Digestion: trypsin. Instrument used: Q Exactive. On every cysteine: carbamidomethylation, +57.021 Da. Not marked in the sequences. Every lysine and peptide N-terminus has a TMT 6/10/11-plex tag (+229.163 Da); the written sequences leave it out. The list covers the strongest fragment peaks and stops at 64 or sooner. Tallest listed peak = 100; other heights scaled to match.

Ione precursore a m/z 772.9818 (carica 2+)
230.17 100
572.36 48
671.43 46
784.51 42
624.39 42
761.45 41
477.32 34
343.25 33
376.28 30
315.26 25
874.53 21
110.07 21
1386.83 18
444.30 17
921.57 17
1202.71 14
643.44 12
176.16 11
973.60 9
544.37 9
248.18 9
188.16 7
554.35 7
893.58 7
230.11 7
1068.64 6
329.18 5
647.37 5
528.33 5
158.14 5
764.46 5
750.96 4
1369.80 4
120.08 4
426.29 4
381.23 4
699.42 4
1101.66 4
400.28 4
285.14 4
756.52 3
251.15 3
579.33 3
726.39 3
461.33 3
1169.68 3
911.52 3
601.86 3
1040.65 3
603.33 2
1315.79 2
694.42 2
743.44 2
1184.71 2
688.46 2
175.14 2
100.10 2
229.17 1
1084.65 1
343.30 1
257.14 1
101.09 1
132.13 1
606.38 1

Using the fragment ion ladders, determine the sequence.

For precursor m/z 772.9818 and charge 2+: neutral mass 1543.949 Da.

Here is the y series, read from the C-terminus and starting from water plus a proton (19.018):
y1 376.28: +357.26 = K(+229.16)
y2 477.32: +101.04 = T
y3 624.39: +147.07 = F
y4 761.45: +137.06 = H
y5 874.53: +113.08 = L/I
y6 973.60: +99.07 = V
y7 1101.66: +128.06 = Q
y8 1202.71: +101.05 = T
Final y -> MH+: 342.25 = L/I with the terminal +229.16

b series from the N-terminal end, starting value H+ (1.007):
b1 343.25: +342.24 = L/I with the terminal +229.16
b2 444.30: +101.05 = T
b3 572.36: +128.06 = Q
b4 671.43: +99.07 = V
b5 784.51: +113.08 = L/I
b6 921.57: +137.06 = H
b7 1068.64: +147.07 = F
b8 1169.68: +101.04 = T
MH+ minus water minus the last b ion: 357.27 = K(+229.16)

Matched to ITQVLHFTK, 1543.949 Da calc. Telling L from I takes more than these masses.

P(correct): 0.99
Peak labels:
y1	376.28
y2	477.32
y3	624.39
y4	761.45
y4²⁺	381.23
y5	874.53
y6	973.60
y7	1101.66
y8	1202.71
y8²⁺	601.86
b1	343.25
b2	444.30
b3	572.36
b4	671.43
b5	784.51
b6	921.57
b7	1068.64
b8	1169.68
y3-H2O	606.38
y4-H2O	743.44
b2-H2O	426.29
b3-H2O	554.35
a1	315.26
a3	544.37
a4	643.44
a5	756.52
a6	893.58
a7	1040.65
int(TQ)	230.11
int(LH)	251.15
int(HF-CO)	257.14
int(HF)	285.14
int(TQV)	329.18
Imm-H	110.07
Imm-F	120.08
intact tag	230.17